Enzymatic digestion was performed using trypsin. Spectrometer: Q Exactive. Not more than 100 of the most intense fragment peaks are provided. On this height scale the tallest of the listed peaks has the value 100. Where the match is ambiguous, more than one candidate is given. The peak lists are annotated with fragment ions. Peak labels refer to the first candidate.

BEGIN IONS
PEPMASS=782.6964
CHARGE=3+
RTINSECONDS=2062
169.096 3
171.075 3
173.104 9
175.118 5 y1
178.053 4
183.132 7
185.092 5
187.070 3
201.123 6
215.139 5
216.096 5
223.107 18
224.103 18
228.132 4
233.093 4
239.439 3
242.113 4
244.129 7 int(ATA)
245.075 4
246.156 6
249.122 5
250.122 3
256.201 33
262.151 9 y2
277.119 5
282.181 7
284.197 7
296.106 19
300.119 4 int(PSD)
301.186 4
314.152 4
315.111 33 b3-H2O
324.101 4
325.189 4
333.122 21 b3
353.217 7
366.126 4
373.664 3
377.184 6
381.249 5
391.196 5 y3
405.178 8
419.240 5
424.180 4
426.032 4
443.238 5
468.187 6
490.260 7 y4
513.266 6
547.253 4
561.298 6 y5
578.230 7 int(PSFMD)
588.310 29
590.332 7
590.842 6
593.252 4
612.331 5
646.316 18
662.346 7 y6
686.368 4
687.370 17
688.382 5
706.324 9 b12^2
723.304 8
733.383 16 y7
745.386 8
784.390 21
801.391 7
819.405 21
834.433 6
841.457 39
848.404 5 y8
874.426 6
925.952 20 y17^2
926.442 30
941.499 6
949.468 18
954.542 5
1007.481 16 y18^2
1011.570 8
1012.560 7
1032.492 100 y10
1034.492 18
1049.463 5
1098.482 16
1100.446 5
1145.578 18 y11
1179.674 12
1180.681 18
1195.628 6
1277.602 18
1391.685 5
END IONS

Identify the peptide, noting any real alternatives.
ATC(+57.02)YPSFMDKLPSDATAVESR
Confidence in the match: confident, 99%

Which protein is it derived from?
(wild Malaysian banana) hypothetical protein (GSMUA_81910.1, A0A804K927, Musa acuminata), residues 173 to 193; number of other genes with the same peptide: 1.

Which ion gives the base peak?
The ion observed at m/z 1032.492 is y10. It represents the last 10 residues (PSDATAVESR), charge 1+.